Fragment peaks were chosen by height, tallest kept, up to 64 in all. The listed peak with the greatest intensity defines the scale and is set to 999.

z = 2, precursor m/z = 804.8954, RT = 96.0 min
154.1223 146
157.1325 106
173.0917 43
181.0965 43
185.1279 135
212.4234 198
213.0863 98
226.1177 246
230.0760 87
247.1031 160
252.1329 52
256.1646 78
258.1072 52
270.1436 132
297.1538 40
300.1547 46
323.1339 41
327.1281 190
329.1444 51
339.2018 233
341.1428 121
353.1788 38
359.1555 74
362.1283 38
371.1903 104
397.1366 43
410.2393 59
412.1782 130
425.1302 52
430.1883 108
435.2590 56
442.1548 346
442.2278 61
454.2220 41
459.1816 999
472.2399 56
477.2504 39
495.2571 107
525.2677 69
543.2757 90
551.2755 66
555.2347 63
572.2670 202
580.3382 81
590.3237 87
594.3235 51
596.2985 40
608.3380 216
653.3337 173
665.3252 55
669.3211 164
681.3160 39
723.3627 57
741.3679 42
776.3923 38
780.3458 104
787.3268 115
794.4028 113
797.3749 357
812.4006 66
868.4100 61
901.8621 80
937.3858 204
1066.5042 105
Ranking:
#1 AIADATPTAPQLPDNN, 99%
Elemental formula: C68H109N19O26 | Error: -1.8 ppm | Bond coverage: 11 of 15 | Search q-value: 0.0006 | Protein: Uncharacterized protein (CHLRE_12g554103v5, A0A2K3D747) | Residues: 578-593 | Species: Chlamydomonas reinhardtii | Measured neutral mass: 1607.776 Da | Order not shown by the fragments: A1-I2, P7-T8, P10-Q11
Peak identities: 157.1325 (a2) | 173.0917 (internal AT) | 185.1279 (b2) | 213.0863 (internal PD) | 226.1177 (internal PQ) | 230.0760 (y2-NH3) | 247.1031 (y2) | 252.1329 (internal ATP-H2O) | 256.1646 (b3) | 258.1072 (internal ADA) | 270.1436 (internal ATP) | 297.1538 (internal APQ) | 300.1547 (internal IAD) | 327.1281 (internal PDN) | 339.2018 (internal PQL) | 353.1788 (b4-H2O) | 359.1555 (internal ADAT) | 362.1283 (y3) | 371.1903 (b4) | 410.2393 (internal APQL) | 442.1548 (y4-NH3) | 442.2278 (b5) | 459.1816 (y4) | 495.2571 (internal PTAPQ) | 525.2677 (b6-H2O) | 543.2757 (b6) | 555.2347 (y5-NH3) | 572.2670 (y5) | 608.3380 (internal PTAPQL) | 665.3252 (internal PQLPDN) | 723.3627 (b8-H2O) | 741.3679 (b8) | 780.3458 (y7-NH3) | 794.4028 (b9-H2O) | 797.3749 (y7) | 868.4100 (y8) | 1066.5042 (y10)

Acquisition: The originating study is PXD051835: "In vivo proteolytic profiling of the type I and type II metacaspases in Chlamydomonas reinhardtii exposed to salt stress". The sample was obtained from Chlamydomonas reinhardtii. The digesting enzyme was trypsin. Mass spectrometer used: Q Exactive HF.